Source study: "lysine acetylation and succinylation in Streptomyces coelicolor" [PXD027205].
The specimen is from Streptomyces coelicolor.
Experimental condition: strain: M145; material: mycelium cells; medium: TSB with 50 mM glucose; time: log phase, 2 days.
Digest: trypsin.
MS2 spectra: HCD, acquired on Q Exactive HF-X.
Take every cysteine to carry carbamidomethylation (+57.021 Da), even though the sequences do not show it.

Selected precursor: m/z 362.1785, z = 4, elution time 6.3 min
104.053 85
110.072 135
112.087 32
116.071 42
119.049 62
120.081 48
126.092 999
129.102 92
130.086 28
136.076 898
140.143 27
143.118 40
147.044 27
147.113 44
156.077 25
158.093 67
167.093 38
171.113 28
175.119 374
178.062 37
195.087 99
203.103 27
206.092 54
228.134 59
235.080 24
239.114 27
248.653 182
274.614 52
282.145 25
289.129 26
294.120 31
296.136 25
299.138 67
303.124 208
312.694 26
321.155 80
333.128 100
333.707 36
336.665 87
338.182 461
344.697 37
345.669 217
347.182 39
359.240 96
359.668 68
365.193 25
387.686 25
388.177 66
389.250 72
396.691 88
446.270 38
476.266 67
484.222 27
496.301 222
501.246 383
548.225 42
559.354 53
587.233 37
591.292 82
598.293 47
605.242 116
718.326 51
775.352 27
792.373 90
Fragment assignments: y1 175.119; y2 338.182; y3 501.246; b2 195.087; b3 296.136; b5 548.225; b5^2+ 274.614; b6 605.242; b6^2+ 303.124; b7 718.326; b7^2+ 359.668; b8 775.352; b8^2+ 388.177; y1-NH3 158.093; y2-NH3 321.155; y3-NH3 484.222; b6-H2O 587.233; b6-H2O^2+ 294.120; a2 167.093; internal GL 171.113; internal GK(ac) 228.134; internal HT 239.114; H immonium 110.072; R-NH3 immonium 112.087; K(ac)-NH3 immonium 126.092; Y immonium 136.076; K(ac) immonium 143.118
Proposed peptides:
1. GHTHDGLGK(ac)YYR: 99%
Chemical formula: C64H92N20O19
Calculated monoisotopic mass: 1444.6848 Da
Error: +0.1 ppm
Intensity explained: 65%
Source protein: Myo-inositol-1-phosphate synthase GAPDH-like domain-containing protein (SCO3899, Q9X8T5)
Position in protein: 94-105
Observed mass: 1444.685 Da
Residues whose order the peaks leave open: G1-H2, H4-D5